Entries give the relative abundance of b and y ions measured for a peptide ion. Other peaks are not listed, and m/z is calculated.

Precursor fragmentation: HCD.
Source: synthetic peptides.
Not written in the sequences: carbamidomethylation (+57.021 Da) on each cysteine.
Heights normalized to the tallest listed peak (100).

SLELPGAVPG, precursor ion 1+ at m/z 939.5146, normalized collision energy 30
    173.09[18%] "y2"
    201.12[43%] "b2"
    272.16[9%] "y3"
    330.17[100%] "b3"
    343.20[3%] "y4"
    443.25[23%] "b4"
    497.27[47%] "y6"
    540.30[3%] "b5"
    597.32[2%] "b6"
    610.36[7%] "y7"
    668.36[41%] "b7"
    767.43[51%] "b8"

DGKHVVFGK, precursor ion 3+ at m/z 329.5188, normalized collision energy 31
    147.11[44%] "y1"
    204.13[98%] "y2"
    219.61[14%] "b4^2+"
    343.70[29%] "y6^2+"
    351.20[100%] "y3"
    436.26[23%] "y8^2+"
    438.21[33%] "b4"
    450.27[38%] "y4"
    537.28[38%] "b5"
    549.34[15%] "y5"
    636.35[12%] "b6"
    686.40[14%] "y6"

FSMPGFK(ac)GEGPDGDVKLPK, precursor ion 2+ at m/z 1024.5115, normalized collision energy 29
    147.11[5%] "y1"
    235.11[7%] "b2"
    244.17[41%] "y2"
    357.25[10%] "y3"
    366.15[1%] "b3"
    485.34[4%] "y4"
    584.41[9%] "y5"
    667.29[1%] "b6"
    691.37[4%] "y13^2+"
    756.46[11%] "y7"
    764.90[2%] "y14^2+"
    793.41[3%] "y15^2+"
    837.40[4%] "b7"
    841.94[100%] "y16^2+"
    894.42[1%] "b8"
    907.46[13%] "y17^2+"
    950.98[1%] "y18^2+"
    1025.56[13%] "y10"
    1154.61[4%] "y11"
    1211.63[19%] "y12"
    1381.73[10%] "y13"
    1585.82[3%] "y15"
    1682.87[6%] "y16"
    1804.86[2%] "b17"

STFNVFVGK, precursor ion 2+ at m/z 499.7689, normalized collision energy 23
    147.11[2%] "y1"
    189.09[41%] "b2"
    204.13[21%] "y2"
    303.20[10%] "y3"
    336.16[2%] "b3"
    405.73[24%] "y7^2+"
    450.20[4%] "b4"
    450.27[25%] "y4"
    456.25[9%] "y8^2+"
    549.27[4%] "b5"
    549.34[14%] "y5"
    663.38[42%] "y6"
    696.34[2%] "b6"
    795.40[3%] "b7"
    810.45[100%] "y7"
    911.50[2%] "y8"

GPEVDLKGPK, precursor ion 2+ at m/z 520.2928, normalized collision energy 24
    147.11[2%] "y1"
    155.08[44%] "b2"
    244.17[7%] "y2"
    284.12[83%] "b3"
    301.19[44%] "y3"
    383.19[24%] "b4"
    429.28[12%] "y4"
    443.26[18%] "y8^2+"
    491.78[52%] "y9^2+"
    498.22[22%] "b5"
    542.37[30%] "y5"
    611.30[14%] "b6"
    657.39[100%] "y6"
    739.40[16%] "b7"
    756.46[95%] "y7"
    796.42[6%] "b8"
    885.50[66%] "y8"
    893.47[2%] "b9"

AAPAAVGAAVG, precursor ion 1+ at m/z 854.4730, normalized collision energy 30
    143.08[1%] "b2"
    175.11[2%] "y2"
    240.13[76%] "b3"
    246.14[2%] "y3"
    311.17[37%] "b4"
    382.21[87%] "b5"
    473.27[7%] "y6"
    481.28[60%] "b6"
    538.30[100%] "b7"
    544.31[3%] "y7"
    609.34[88%] "b8"
    680.37[78%] "b9"
    712.40[20%] "y9"
    779.44[17%] "b10"

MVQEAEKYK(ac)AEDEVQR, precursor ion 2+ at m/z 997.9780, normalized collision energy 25
    175.12[16%] "y1"
    359.17[14%] "b3"
    488.22[14%] "b4"
    531.29[68%] "y4"
    559.25[15%] "b5"
    646.32[17%] "y5"
    654.33[12%] "y10^2+"
    688.30[44%] "b6"
    754.37[41%] "y12^2+"
    775.36[15%] "y6"
    816.39[13%] "b7"
    818.89[12%] "y13^2+"
    846.40[63%] "y7"
    882.92[57%] "y14^2+"
    979.46[17%] "b8"
    1016.50[70%] "y8"
    1149.56[48%] "b9"
    1179.56[100%] "y9"
    1307.66[54%] "y10"
    1436.70[13%] "y11"
    1464.67[49%] "b12"
    1507.74[17%] "y12"